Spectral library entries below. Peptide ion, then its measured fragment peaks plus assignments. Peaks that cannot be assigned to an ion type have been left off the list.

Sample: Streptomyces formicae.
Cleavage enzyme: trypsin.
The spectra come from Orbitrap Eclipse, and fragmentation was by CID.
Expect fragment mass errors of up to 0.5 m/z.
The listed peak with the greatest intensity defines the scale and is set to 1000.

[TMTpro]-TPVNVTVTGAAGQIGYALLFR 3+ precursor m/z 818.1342
* 322.19 (244) (y(2))
* 406.25 (138) (b(1))
* 435.29 (352) (y(3))
* 548.38 (393) (y(4))
* 558.85 (237) (b(8)++)
* 602.38 (118) (b(3))
* 619.43 (220) (y(5))
* 623.01 (1000) (b(10)++)
* 658.36 (734) (b(11)++)
* 687.35 (347) (b(12)++)
* 716.47 (104) (b(4))
* 750.97 (136) (b(13)++)
* 765.40 (72) (y(6)-NH3)
* 782.45 (467) (y(6))
* 783.38 (233) (y(6) isotope)
* 807.49 (762) (b(14)++)
* 836.06 (244) (b(15)++)
* 839.54 (758) (y(7))
* 840.58 (252) (y(7) isotope)
* 916.54 (70) (b(6))
* 952.46 (164) (y(8))
* 952.98 (657) (b(17)++)
* 1009.52 (493) (b(18)++)
* 1015.60 (320) (b(7))
* 1066.15 (553) (b(19)++)
* 1080.62 (203) (y(9))
* 1081.68 (97) (y(9) isotope)
* 1116.71 (86) (b(8))
* 1137.64 (749) (y(10))
* 1138.70 (340) (y(10) isotope)
* 1208.70 (170) (y(11))
* 1209.62 (88) (y(11) isotope)
* 1244.68 (77) (b(10))
ID confidence: confident, 99%

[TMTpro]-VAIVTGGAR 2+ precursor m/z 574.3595
* 175.00 (49) (y(1))
* 343.15 (60) (y(4)-NH3)
* 360.23 (60) (y(4))
* 376.30 (190) (a(1))
* 404.29 (816) (b(1))
* 444.24 (167) (y(5)-NH3)
* 461.29 (106) (y(5))
* 475.32 (292) (b(2))
* 543.25 (60) (y(6)-NH3)
* 560.33 (213) (y(6))
* 565.36 (517) (precursor-H2O++)
* 588.42 (303) (b(3))
* 673.44 (223) (y(7))
* 687.59 (366) (b(4))
* 744.55 (1000) (y(8))
* 745.39 (103) (y(8) isotope)
* 788.55 (273) (b(5))
* 845.64 (74) (b(6))
* 902.53 (66) (b(7))
* 973.65 (338) (b(8))
ID confidence: confident, 99%

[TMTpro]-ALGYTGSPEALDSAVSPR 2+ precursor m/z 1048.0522
* 376.29 (219) (b(1))
* 489.37 (257) (b(2))
* 546.38 (237) (b(3))
* 616.33 (873) (y(6))
* 617.20 (110) (y(6) isotope)
* 681.45 (165) (a(4))
* 709.42 (312) (b(4))
* 731.37 (129) (y(7))
* 810.47 (245) (b(5))
* 844.51 (91) (y(8))
* 867.47 (106) (b(6))
* 915.52 (276) (y(9))
* 916.37 (76) (y(9) isotope)
* 926.57 (85) (a(7))
* 936.56 (90) (b(7)-H2O)
* 954.54 (559) (b(7))
* 955.66 (67) (b(7) isotope)
* 1039.21 (77) (precursor-H2O++)
* 1141.62 (730) (y(11))
* 1142.65 (95) (y(11) isotope)
* 1162.60 (150) (b(9)-H2O)
* 1163.67 (78) (b(9)-H2O isotope)
* 1180.56 (157) (b(9))
* 1228.63 (146) (y(12))
* 1251.65 (131) (b(10))
* 1285.68 (408) (y(13))
* 1286.59 (93) (y(13) isotope)
* 1364.79 (146) (b(11))
* 1386.69 (638) (y(14))
* 1387.58 (83) (y(14) isotope)
* 1461.76 (69) (b(12)-H2O)
* 1479.80 (1000) (b(12))
* 1480.81 (105) (b(12) isotope)
* 1549.74 (260) (y(15))
* 1606.75 (614) (y(16))
* 1607.77 (159) (y(16) isotope)
* 1619.85 (57) (b(14)-H2O)
* 1719.89 (431) (y(17))
* 1720.81 (125) (y(17) isotope)
* 1736.93 (238) (b(15))
* 1823.89 (95) (b(16))
ID confidence: confident, 99%